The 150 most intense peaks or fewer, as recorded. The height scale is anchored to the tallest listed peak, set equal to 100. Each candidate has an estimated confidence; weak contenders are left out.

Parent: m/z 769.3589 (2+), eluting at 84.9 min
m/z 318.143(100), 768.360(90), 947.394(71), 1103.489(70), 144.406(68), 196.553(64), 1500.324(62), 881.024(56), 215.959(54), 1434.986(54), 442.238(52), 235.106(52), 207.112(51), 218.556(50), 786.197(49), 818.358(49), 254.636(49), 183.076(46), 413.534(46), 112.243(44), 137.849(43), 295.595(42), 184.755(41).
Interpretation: SFTVGVEYDEYTK
Certainty: probable
Also possible: none
PTMs: none
Elemental formula: C70H100N14O25
Calculated mass: 1536.6984 Da
Mass error: +3.1 ppm
Bonds covered: 4 of 12
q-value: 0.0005
From protein: Cellular retinoic acid-binding protein 1 (RBP2, A0A671Z443)
Protein's organism: Sparus aurata
Observed mass: 1536.703 Da
Order not shown by the fragments: S1-F2, T3-V4, G5-V6, Y8-K13
Ion assignments:
m/z 207.11: a2
m/z 235.11: b2
m/z 318.14: b3-18
m/z 818.36: y6
m/z 947.39: y7
m/z 1103.49: y9

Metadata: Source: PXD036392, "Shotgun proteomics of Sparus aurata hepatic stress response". The biological material was derived from Sparus aurata. Enzymatic digestion was performed using trypsin. Tandem mass spectra were obtained on Q Exactive.